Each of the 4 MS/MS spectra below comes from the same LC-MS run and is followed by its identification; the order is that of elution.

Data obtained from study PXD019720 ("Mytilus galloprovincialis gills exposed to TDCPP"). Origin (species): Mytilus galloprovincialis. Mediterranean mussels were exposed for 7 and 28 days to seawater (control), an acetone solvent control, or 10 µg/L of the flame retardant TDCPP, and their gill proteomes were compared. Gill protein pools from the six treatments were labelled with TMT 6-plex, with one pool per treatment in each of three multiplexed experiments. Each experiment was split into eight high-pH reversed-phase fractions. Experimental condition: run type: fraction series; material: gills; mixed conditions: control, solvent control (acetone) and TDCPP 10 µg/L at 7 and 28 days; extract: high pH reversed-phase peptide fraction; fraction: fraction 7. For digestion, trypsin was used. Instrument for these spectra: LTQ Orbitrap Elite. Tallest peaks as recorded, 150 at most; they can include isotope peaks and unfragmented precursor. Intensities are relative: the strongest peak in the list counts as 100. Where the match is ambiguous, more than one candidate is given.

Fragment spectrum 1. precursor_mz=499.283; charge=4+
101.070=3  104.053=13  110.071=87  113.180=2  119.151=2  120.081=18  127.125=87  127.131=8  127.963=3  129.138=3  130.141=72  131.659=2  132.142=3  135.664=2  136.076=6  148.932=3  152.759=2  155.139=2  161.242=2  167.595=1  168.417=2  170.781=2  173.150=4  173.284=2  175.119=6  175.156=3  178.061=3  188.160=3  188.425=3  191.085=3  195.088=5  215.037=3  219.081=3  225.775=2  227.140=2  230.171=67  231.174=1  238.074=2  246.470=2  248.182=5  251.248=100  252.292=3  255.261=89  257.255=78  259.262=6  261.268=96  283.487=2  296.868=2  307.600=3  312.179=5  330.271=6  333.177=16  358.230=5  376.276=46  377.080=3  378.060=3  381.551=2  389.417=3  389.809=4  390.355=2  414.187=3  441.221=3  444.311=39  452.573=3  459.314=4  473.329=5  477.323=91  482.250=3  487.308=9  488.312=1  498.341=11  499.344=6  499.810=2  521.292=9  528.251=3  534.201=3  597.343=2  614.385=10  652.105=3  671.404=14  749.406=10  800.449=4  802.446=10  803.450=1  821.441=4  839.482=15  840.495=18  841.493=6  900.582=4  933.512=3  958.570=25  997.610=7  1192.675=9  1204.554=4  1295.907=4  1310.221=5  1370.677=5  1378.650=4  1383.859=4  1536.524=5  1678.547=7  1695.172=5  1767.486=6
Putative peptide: (tmt)-K(tmt)AQGDFSMGHTK(tmt)
Assignment confidence: 99%
Not ruled out: none in contention
Share of listed intensity explained: 44%
Order not fixed by the main ion series: K1-D5, F6-S7
Annotated peaks:
mz,ion
477.323,y2+
110.071,immonium H
127.125,reporter
130.141,reporter
230.171,intact tag
376.276,y1+
958.570,b5+
120.081,immonium F
671.404,y4+
104.053,immonium M
802.446,y5+
614.385,y3+
1192.675,b7+
127.131,reporter
459.314,y2-H2O+
129.138,reporter
101.070,immonium Q
803.450,y5+ isotope
231.174,intact tag isotope

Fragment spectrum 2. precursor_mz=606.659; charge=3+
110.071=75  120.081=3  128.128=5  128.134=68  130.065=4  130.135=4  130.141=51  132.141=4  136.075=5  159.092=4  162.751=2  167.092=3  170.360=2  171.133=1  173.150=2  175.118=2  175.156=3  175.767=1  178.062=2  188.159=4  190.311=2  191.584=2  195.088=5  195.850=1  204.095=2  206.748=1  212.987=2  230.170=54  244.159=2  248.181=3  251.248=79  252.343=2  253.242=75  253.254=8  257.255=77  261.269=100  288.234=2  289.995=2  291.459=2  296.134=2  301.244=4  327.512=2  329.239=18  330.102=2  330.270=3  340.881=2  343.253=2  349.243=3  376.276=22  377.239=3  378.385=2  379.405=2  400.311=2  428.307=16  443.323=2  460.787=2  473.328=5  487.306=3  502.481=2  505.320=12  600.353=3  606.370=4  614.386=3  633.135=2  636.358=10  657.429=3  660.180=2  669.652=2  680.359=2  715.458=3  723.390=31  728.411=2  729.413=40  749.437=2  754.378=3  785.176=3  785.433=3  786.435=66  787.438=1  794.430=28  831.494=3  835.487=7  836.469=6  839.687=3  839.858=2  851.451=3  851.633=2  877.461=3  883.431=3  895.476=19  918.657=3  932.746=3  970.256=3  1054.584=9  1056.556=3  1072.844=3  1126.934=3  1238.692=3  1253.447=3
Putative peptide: (tmt)-VVWDGHTASMEK(tmt)
Assignment confidence: 99%
Not ruled out: none in contention
Share of listed intensity explained: 50%
Order not fixed by the main ion series: none
Annotated peaks:
mz,ion
110.071,immonium H
128.134,reporter
786.435,b5+
230.170,intact tag
130.141,reporter
729.413,b4+
723.390,y4+
794.430,y5+
376.276,y1+
895.476,y6+
329.239,b1+
428.307,b2+
505.320,y2+
636.358,y3+
128.128,reporter
301.244,a1+
130.135,reporter
159.092,immonium W
877.461,y6-H2O+
614.386,b3+
487.306,y2-H2O+
244.159,y2-H2O++
400.311,a2+
296.134,internal GHT
787.438,b5+ isotope

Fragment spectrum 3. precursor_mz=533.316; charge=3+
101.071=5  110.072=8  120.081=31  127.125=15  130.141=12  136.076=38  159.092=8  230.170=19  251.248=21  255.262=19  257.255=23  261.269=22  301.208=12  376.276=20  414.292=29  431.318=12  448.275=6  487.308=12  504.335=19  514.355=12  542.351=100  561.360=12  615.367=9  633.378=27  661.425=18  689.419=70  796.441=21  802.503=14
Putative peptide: (tmt)-ALQFLYEQK(tmt)
Assignment confidence: 99%
Not ruled out: none in contention
Share of listed intensity explained: 79%
Order not fixed by the main ion series: none
Annotated peaks:
mz,ion
542.351,b3+
689.419,b4+
136.076,immonium Y
120.081,immonium F
414.292,b2+
633.378,y3+
796.441,y4+
376.276,y1+
230.170,intact tag
504.335,y2+
661.425,a4+
127.125,reporter
802.503,b5+
514.355,a3+
130.141,reporter
301.208,b1+
487.308,y2-NH3+
615.367,y3-H2O+
101.071,immonium Q

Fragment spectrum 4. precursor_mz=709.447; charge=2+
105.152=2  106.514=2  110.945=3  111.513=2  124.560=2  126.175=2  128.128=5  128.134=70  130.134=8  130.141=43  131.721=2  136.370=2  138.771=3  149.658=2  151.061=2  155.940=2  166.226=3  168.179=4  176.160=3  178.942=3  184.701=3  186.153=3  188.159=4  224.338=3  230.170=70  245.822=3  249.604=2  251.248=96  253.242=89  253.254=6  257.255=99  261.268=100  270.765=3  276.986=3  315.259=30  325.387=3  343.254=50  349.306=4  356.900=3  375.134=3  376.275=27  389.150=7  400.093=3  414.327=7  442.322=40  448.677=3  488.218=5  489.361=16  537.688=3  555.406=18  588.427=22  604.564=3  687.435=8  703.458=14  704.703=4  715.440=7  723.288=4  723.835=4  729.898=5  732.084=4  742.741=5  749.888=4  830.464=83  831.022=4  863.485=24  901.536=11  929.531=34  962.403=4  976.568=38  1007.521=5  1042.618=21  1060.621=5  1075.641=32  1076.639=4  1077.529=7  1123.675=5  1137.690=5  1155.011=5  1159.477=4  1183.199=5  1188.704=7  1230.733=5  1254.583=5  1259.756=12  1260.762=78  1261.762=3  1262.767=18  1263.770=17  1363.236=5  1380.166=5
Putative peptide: (tmt)-LVLC(cam)DVLK(tmt)
Assignment confidence: 99%
Not ruled out: none in contention
Share of listed intensity explained: 49%
Order not fixed by the main ion series: none
Annotated peaks:
mz,ion
830.464,b5+
128.134,reporter
230.170,intact tag
343.254,b1+
130.141,reporter
442.322,b2+
976.568,y6+
929.531,b6+
1075.641,y7+
315.259,a1+
376.275,y1+
863.485,y5+
588.427,y3+
1042.618,b7+
555.406,b3+
489.361,y2+
703.458,y4+
901.536,a6+
130.134,reporter
389.150,internal LC(cam)D
715.440,b4+
414.327,a2+
128.128,reporter
488.218,internal VLC(cam)D
1076.639,y7+ isotope
375.134,internal C(cam)DV